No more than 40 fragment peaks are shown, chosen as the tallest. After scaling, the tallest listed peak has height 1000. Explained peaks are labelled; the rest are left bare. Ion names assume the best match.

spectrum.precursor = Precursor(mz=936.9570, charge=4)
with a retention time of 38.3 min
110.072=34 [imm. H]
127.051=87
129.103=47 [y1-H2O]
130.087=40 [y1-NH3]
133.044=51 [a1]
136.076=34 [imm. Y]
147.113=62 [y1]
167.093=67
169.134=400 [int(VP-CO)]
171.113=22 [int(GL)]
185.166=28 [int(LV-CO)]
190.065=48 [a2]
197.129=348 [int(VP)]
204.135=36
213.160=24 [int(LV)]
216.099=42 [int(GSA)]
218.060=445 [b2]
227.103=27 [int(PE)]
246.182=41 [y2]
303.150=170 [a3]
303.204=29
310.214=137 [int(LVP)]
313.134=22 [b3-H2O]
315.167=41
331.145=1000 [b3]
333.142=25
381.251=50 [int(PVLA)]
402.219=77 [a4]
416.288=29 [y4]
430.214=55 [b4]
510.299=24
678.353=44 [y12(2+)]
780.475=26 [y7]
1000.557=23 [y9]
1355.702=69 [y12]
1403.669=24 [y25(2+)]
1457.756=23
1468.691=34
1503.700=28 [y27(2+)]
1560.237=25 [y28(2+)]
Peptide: C[+57.0215]GLVPVLAENYETRPGSAC[+57.0215]VDTPEEGYH[+57.0215]AVAVVK
Assignment confidence: 35%

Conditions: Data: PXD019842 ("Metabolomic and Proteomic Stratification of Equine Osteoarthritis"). Sample: Equus caballus. Sample conditions: material: synovial fluid; extract: native (no depletion). Protease for the digest: trypsin. Instrument used: Q Exactive.